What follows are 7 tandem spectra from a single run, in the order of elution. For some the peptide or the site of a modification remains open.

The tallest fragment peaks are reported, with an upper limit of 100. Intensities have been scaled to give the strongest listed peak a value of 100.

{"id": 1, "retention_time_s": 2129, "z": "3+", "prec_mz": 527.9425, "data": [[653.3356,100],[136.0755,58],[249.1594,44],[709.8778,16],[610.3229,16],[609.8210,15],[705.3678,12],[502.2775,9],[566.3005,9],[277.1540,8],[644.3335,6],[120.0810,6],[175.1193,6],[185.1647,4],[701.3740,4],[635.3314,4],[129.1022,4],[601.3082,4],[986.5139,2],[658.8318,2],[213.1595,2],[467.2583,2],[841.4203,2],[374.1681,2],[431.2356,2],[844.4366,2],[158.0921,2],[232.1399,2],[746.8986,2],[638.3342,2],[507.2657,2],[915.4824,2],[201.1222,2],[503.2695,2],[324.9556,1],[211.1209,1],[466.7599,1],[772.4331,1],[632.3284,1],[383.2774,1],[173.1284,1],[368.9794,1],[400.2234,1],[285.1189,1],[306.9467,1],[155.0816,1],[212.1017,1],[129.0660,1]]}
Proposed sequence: YLSSQAARPTGAFGR
Reliability: 0.99
Competing matches: nothing close
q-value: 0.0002
Protein match: Methyltransferase type 11 domain-containing protein (Rv0329c, O07253)
Location: 10-24
Marked peaks: 120.0810 imm. F; 129.0660 internal-GA; 136.0755 imm. Y; 158.0921 y1-NH3; 173.1284 internal-LS-CO; 175.1193 y1; 201.1222 internal-LS; 232.1399 y2; 249.1594 a2; 277.1540 b2; 374.1681 internal-SSQA; 431.2356 y8 2+; 466.7599 y9 2+; 502.2775 y10 2+; 507.2657 y5; 566.3005 y11 2+; 601.3082 y12-NH3 2+; 609.8210 y12 2+; 610.3229 y12 2+ M+1; 644.3335 y13-H2O 2+; 653.3356 y13 2+; 701.3740 y14-NH3 2+; 705.3678 y7; 709.8778 y14 2+; 844.4366 y8-NH3; 915.4824 y9-NH3; 986.5139 y10-NH3

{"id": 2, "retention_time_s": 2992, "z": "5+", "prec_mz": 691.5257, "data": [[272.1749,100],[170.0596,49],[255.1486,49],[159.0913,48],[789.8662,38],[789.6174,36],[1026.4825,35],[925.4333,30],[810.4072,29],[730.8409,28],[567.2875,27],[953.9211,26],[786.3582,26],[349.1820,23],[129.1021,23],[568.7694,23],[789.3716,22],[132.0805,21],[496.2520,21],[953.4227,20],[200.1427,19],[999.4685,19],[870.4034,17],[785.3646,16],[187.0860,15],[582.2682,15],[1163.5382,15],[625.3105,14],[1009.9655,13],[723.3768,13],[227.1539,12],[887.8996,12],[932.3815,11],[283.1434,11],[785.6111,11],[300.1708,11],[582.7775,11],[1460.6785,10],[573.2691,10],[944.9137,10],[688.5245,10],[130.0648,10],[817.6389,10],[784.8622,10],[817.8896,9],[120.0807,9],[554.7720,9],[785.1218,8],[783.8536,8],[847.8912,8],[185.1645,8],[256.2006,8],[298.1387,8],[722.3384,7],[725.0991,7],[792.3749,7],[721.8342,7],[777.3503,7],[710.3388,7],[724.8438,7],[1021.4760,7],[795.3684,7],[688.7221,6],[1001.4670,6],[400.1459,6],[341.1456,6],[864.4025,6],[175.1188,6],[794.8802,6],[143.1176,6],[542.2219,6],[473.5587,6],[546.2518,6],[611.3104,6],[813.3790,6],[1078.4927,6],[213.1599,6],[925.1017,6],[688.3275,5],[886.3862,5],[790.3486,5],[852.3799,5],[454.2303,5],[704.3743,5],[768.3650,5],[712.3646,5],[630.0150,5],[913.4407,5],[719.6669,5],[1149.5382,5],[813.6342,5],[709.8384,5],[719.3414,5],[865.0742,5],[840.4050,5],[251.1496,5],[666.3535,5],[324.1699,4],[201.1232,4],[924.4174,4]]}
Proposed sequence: WISGDGTKPENIHLMADQPAEHTDSGVAFSSR
Reliability: 0.99
Competing matches: nothing close
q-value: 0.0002
Marked peaks: 120.0807 imm. F; 159.0913 imm. W; 175.1188 y1; 201.1232 internal-IS; 251.1496 internal-IH; 272.1749 a2; 298.1387 internal-PAE; 300.1708 b2; 341.1456 internal-PEN; 349.1820 y3; 454.2303 internal-PENI; 496.2520 y4; 567.2875 y5; 573.2691 y11-H2O 2+; 582.2682 y11 2+; 582.7775 y11 2+ M+1; 666.3535 y6; 704.3743 internal-PENIHL; 709.8384 b13-NH3 2+; 710.3388 b13-NH3 2+ M+1; 719.3414 y20 3+; 719.6669 y20 3+ M+1; 721.8342 y14-H2O 2+; 722.3384 y14-H2O 2+ M+1; 723.3768 y7; 730.8409 y14 2+; 786.3582 y15-NH3 2+; 794.8802 y15 2+; 795.3684 y15 2+ M+1; 810.4072 y8; 840.4050 b15 2+; 852.3799 y16 2+; 870.4034 y24 3+; 887.8996 y17 2+; 925.4333 y9; 944.9137 y18-NH3 2+; 953.4227 y18 2+; 953.9211 y18 2+ M+1; 1009.9655 y19 2+; 1026.4825 y10; 1078.4927 y20 2+; 1163.5382 y11; 1460.6785 y14

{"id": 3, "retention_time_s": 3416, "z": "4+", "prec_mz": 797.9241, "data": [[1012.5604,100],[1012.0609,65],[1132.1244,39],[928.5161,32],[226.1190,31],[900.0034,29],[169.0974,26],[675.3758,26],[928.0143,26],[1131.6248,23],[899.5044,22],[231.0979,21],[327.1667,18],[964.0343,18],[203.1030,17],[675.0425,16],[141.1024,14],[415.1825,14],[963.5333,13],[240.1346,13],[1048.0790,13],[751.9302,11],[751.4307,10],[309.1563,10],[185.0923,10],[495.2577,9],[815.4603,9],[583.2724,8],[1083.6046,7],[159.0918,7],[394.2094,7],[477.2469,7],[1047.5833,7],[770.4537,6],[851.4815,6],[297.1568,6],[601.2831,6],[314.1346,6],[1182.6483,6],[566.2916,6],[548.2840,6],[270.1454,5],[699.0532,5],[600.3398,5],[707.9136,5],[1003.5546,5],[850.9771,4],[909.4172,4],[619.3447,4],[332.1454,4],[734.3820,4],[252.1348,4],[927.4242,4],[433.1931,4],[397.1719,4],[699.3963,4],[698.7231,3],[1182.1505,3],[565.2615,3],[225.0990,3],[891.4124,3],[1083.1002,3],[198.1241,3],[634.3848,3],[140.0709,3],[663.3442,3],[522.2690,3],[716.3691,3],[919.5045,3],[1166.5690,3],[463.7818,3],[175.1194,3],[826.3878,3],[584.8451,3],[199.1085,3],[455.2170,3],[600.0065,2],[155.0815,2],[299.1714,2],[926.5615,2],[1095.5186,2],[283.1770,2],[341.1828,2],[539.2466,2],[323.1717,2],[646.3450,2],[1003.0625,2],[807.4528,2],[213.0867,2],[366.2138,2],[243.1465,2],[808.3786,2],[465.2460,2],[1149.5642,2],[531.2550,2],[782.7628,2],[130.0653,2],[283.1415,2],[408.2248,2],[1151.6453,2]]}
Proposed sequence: TETTPAPQTPAAPAGPAQSFVLERPIQTVGR
Reliability: 0.99
Competing matches: nothing close
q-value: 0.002
Protein match: Small ribosomal subunit protein uS9 (rpsI, P9WH25)
Location: 2-32
Marked peaks: 175.1194 y1; 203.1030 a2; 213.0867 b2-H2O; 226.1190 internal-PAG; 231.0979 b2; 240.1346 internal-PAA; 252.1348 internal-TPA-H2O; 270.1454 internal-TPA; 297.1568 internal-APQ; 309.1563 internal-PQT-H2O; 314.1346 b3-H2O; 323.1717 internal-PAGP; 327.1667 internal-PQT; 332.1454 b3; 341.1828 internal-TPAA; 394.2094 internal-PAPQ; 408.2248 internal-PAAPA; 415.1825 b4-H2O; 433.1931 b4; 463.7818 y8 2+; 465.2460 internal-PAAPAG; 495.2577 internal-PAPQT; 522.2690 internal-PAGPAQ; 531.2550 internal-PAQSF; 566.2916 internal-PQTPAA; 583.2724 b6-H2O; 584.8451 y10 2+; 600.0065 y16 3+; 600.3398 y16 3+ M+1; 601.2831 b6; 634.3848 y11 2+; 675.0425 y19 3+; 675.3758 y19 3+ M+1; 698.7231 y20 3+; 699.0532 y20 3+ M+1; 699.3963 y12-NH3 2+; 707.9136 y12 2+; 751.4307 y13 2+; 751.9302 y13 2+ M+1; 770.4537 y7; 808.3786 b8-H2O; 815.4603 y14 2+; 826.3878 b8; 850.9771 y15 2+; 851.4815 y15 2+ M+1; 899.5044 y16 2+; 900.0034 y16 2+ M+1; 919.5045 y27 3+; 926.5615 y8; 928.0143 y17 2+; 928.5161 y17 2+ M+1; 963.5333 y18 2+; 964.0343 y18 2+ M+1; 1003.0625 y19-H2O 2+; 1003.5546 y19-NH3 2+; 1012.0609 y19 2+; 1012.5604 y19 2+ M+1; 1047.5833 y20 2+; 1048.0790 y20 2+ M+1; 1083.1002 y21 2+; 1083.6046 y21 2+ M+1; 1131.6248 y22 2+; 1132.1244 y22 2+ M+1; 1151.6453 y10-NH3; 1166.5690 b12; 1182.1505 y23 2+; 1182.6483 y23 2+ M+1

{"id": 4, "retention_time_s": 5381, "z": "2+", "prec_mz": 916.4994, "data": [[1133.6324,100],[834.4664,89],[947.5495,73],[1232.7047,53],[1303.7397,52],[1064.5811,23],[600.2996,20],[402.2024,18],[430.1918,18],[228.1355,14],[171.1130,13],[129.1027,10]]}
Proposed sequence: VGGTDVAVWLGTLSTLSR
Reliability: 0.90
Competing matches: nothing close
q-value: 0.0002
Protein match: Acyl-CoA dehydrogenase FadE27 (fadE27, I6Y3Q0)
Location: 212-229
Marked peaks: 129.1027 a2; 171.1130 internal-VA; 402.2024 a5; 430.1918 b5; 600.2996 b7; 834.4664 y8; 947.5495 y9; 1133.6324 y10; 1232.7047 y11; 1303.7397 y12

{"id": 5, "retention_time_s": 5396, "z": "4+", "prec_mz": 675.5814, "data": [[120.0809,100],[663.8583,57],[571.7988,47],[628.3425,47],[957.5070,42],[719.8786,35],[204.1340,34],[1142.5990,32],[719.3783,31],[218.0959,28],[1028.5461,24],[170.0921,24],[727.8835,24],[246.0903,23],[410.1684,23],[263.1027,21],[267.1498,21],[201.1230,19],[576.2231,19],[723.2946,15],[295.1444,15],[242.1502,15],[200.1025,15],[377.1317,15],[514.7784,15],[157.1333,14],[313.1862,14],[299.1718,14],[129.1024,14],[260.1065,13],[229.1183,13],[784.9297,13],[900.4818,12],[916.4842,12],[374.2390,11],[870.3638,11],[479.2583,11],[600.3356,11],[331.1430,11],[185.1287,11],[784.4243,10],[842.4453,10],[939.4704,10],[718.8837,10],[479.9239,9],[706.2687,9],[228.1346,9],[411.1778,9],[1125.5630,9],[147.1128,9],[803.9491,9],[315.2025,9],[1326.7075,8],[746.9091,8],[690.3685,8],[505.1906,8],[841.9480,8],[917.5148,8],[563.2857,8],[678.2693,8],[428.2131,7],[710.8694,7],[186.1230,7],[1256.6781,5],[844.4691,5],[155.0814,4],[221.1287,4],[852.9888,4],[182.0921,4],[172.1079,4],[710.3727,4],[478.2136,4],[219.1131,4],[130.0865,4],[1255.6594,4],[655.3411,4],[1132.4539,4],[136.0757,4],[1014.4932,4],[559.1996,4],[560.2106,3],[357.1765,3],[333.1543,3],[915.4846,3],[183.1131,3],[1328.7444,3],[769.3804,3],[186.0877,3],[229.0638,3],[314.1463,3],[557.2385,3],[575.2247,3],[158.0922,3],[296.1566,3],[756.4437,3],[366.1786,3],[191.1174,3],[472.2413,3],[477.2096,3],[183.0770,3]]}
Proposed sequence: NMMQAFFFDLQAINAGGSRPEGIGK
Reliability: 0.99
Competing matches: nothing close
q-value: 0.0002
Protein match: Fatty acid oxidation complex subunit alpha (fadJ, A0A045IX35)
Location: 298-322
Marked peaks: 120.0809 imm. F; 129.1024 y1-H2O; 130.0865 y1-NH3; 147.1128 y1; 157.1333 internal-AI-CO; 158.0922 internal-NA-CO; 172.1079 internal-QA-CO; 185.1287 internal-AI; 186.0877 internal-NA; 186.1230 y2-H2O; 191.1174 internal-AF-CO; 200.1025 internal-QA; 201.1230 internal-DL-CO; 204.1340 y2; 218.0959 a2; 219.1131 internal-AF; 228.1346 internal-IN; 229.0638 b2-NH3; 229.1183 internal-DL; 242.1502 internal-LQ; 246.0903 b2; 260.1065 internal-MQ; 263.1027 internal-FD; 267.1498 internal-FF-CO; 295.1444 internal-FF; 299.1718 internal-AIN; 313.1862 internal-LQA; 331.1430 internal-MQA; 357.1765 internal-DLQ; 366.1786 internal-AFF; 374.2390 y4; 377.1317 b3; 410.1684 internal-FFD; 411.1778 internal-FFD M+1; 428.2131 internal-DLQA; 478.2136 internal-MQAF; 479.2583 y10 2+; 505.1906 b4; 514.7784 y11 2+; 557.2385 internal-FFFD; 559.1996 b5-NH3; 563.2857 y12-NH3 2+; 571.7988 y12 2+; 576.2231 b5; 600.3356 y6; 628.3425 y13 2+; 655.3411 y14-NH3 2+; 663.8583 y14 2+; 706.2687 b6-NH3; 718.8837 y15-H2O 2+; 719.3783 y15-NH3 2+; 719.8786 y15-NH3 2+ M+1; 723.2946 b6; 727.8835 y15 2+; 756.4437 y7; 784.4243 y16 2+; 784.9297 y16 2+ M+1; 841.9480 y17 2+; 842.4453 y17 2+ M+1; 870.3638 b7; 900.4818 y9; 915.4846 y18 2+; 957.5070 y10; 1028.5461 y11; 1125.5630 y12-NH3; 1132.4539 b9; 1142.5990 y12; 1255.6594 y13; 1256.6781 y13 M+1; 1326.7075 y14

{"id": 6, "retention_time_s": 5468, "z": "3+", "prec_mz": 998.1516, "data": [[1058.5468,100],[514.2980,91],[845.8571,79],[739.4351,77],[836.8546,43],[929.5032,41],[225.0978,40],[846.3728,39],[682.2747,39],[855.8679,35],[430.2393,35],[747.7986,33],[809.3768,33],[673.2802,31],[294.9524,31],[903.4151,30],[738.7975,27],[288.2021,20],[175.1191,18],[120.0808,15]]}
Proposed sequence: HSPDELHGM(+15.99)VEDMITLLESTVQPELR
Reliability: 0.80
Competing matches: HSPDELHGMVEDM(+15.99)ITLLESTVQPELR 0.10
Localization is not certain.
Marked peaks, taking the likeliest candidate: 175.1191 y1; 225.0978 b2; 288.2021 y2; 514.2980 y4; 673.2802 b12-H2O 2+; 682.2747 b12 2+; 738.7975 b13-H2O 2+; 747.7986 b13 2+; 845.8571 b15-H2O 2+; 846.3728 b15-H2O 2+ M+1; 929.5032 y8; 1058.5468 y9

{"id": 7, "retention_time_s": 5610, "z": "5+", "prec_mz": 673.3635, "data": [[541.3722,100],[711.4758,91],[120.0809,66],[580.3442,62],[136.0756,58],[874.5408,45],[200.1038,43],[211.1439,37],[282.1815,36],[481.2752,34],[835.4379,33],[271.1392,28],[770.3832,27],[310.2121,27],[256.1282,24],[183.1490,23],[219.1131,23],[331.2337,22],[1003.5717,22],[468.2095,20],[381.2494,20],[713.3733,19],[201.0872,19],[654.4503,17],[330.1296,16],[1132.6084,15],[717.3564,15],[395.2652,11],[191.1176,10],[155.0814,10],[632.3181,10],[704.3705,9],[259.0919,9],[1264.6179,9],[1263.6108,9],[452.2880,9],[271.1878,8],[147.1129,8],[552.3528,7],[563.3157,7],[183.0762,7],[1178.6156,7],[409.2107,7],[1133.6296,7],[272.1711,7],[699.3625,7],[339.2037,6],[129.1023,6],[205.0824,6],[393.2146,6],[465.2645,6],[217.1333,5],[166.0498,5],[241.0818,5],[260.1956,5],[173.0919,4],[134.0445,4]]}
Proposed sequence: AQAPLVPGTPDPVKGADEVVAFAEEYGLPIAIK
Reliability: 0.90
Competing matches: nothing close
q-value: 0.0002
Protein match: Biotin-dependent acyl-coenzyme A carboxylase alpha3 subunit (accA3, P96890)
Location: 136-168
Marked peaks: 120.0809 imm. F; 129.1023 y1-H2O; 136.0756 imm. Y; 147.1129 y1; 155.0814 internal-PG; 173.0919 internal-AE-CO; 183.0762 b2-NH3; 183.1490 internal-PL-CO; 191.1176 internal-AF-CO; 200.1038 b2; 201.0872 internal-AE; 211.1439 internal-PL; 219.1131 internal-AF; 241.0818 internal-EE-H2O; 256.1282 internal-PGT; 259.0919 internal-EE; 260.1956 y2; 271.1392 b3; 271.1878 y5 2+; 282.1815 internal-APL; 310.2121 internal-PLV; 330.1296 internal-AEE; 331.2337 y3; 381.2494 internal-APLV; 395.2652 internal-LPIA; 409.2107 internal-PDPV; 468.2095 internal-PGTPD; 481.2752 b5; 541.3722 y5; 552.3528 a6; 563.3157 b6-NH3; 580.3442 b6; 654.4503 y6; 711.4758 y7; 874.5408 y8; 1003.5717 y9; 1132.6084 y10; 1133.6296 y10 M+1

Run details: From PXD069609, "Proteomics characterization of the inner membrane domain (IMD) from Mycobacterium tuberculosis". Sample organism: Mycobacterium tuberculosis TBR27. Membrane domains of Mycobacterium tuberculosis were separated by sucrose density gradient into the inner membrane domain (IMD) and the conventional plasma membrane-cell wall fraction (PM-CW). Proteomes were compared in biological triplicates. A separate IP experiment used PyrD-HA to purify IMD vesicles, with wild-type as negative control. Membrane fractions pelleted, SDS-PAGE short run, in-gel trypsin digestion; nanoLC on C18 column, 150 min gradient, Q Exactive DDA, HCD. Experimental condition: material: inner membrane domain fraction; medium: Middlebrook 7H9 with OADC. Cleavage enzyme: trypsin. The instrument in this experiment was Q Exactive.